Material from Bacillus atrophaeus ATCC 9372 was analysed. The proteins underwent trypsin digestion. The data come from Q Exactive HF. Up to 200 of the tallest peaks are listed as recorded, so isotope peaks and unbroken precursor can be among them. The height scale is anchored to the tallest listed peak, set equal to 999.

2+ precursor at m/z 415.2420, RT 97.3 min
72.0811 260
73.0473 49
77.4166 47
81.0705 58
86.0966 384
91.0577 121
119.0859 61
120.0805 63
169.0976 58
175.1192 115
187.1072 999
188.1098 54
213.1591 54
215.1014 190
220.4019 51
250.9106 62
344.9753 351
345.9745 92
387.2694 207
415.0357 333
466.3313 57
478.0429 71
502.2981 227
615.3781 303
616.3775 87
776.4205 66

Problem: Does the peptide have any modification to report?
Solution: No, nothing to report.

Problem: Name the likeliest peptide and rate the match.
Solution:
* DVLDLVR | 99%

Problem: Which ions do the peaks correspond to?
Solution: 72.0811 -> imm. V, 86.0966 -> imm. L/I, 175.1192 -> y1, 187.1072 -> a2, 188.1098 -> a2+i, 213.1591 -> internal-VL, 215.1014 -> b2, 387.2694 -> y3, 502.2981 -> y4, 615.3781 -> y5, 616.3775 -> y5+i